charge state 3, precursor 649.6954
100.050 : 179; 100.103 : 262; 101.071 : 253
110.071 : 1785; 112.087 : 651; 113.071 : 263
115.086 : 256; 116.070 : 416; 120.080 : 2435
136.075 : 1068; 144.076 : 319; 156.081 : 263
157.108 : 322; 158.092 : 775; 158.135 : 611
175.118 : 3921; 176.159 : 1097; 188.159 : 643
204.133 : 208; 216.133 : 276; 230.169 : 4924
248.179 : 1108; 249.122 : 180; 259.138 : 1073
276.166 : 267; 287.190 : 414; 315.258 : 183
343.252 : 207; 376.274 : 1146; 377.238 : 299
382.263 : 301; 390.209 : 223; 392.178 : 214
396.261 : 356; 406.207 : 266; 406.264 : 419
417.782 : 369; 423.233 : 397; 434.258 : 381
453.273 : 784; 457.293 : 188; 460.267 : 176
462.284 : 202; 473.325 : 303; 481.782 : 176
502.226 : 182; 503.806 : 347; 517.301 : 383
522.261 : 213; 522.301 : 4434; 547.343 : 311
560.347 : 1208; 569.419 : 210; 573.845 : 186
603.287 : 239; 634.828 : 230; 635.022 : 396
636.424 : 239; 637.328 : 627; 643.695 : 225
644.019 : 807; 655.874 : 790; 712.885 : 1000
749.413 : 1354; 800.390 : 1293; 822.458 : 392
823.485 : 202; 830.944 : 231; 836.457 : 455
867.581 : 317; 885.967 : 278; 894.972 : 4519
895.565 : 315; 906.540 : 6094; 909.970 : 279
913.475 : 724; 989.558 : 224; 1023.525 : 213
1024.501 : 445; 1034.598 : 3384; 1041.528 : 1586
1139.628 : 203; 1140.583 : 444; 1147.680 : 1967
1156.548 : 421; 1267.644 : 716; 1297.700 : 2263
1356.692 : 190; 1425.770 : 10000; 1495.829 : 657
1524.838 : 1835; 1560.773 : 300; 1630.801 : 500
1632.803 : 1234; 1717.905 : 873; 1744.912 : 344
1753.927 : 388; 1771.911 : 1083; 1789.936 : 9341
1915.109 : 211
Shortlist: {"(tmt)-GFK(tmt)DQIYDVFTR": "near certain, 99%"}
Chemical formula: C85[13C]8H141N19[15N]2O24
Monoisotopic mass: 1946.0667 Da
Precursor neutral mass: 1946.064 Da
Stretches of unproven order: none
Peak labels:
m/z 101.07: Q immonium
m/z 112.09: R-NH3 immonium
m/z 120.08: F immonium
m/z 136.08: Y immonium
m/z 157.11: y1-H2O
m/z 158.09: y1-NH3
m/z 175.12: y1
m/z 230.17: tag ion
m/z 249.12: internal-FT
m/z 259.14: y2-NH3
m/z 276.17: y2
m/z 287.19: b1
m/z 392.18: internal-IYD
m/z 396.26: b3(2+)
m/z 406.21: y3-NH3
m/z 406.26: a2
m/z 423.23: y3
m/z 434.26: b2
m/z 522.30: y4
m/z 637.33: y5
m/z 643.70: prec-H2O(3+)
m/z 644.02: prec-NH3(3+)
m/z 655.87: b7(2+)
m/z 800.39: y6
m/z 830.94: y11(2+)
m/z 836.46: b10(2+)
m/z 906.54: b4
m/z 913.48: y7
m/z 1023.53: y8-H2O
m/z 1024.50: y8-NH3
m/z 1034.60: b5
m/z 1041.53: y8
m/z 1147.68: b6
m/z 1156.55: y9
m/z 1425.77: b8
m/z 1524.84: b9

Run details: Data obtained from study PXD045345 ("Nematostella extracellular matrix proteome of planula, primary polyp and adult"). The sample comes from Nematostella vectensis. Recorded for this sample: material: decellularized mesoglea (extracellular matrix). Digestion of the proteins employed trypsin. Source instrument: Q Exactive.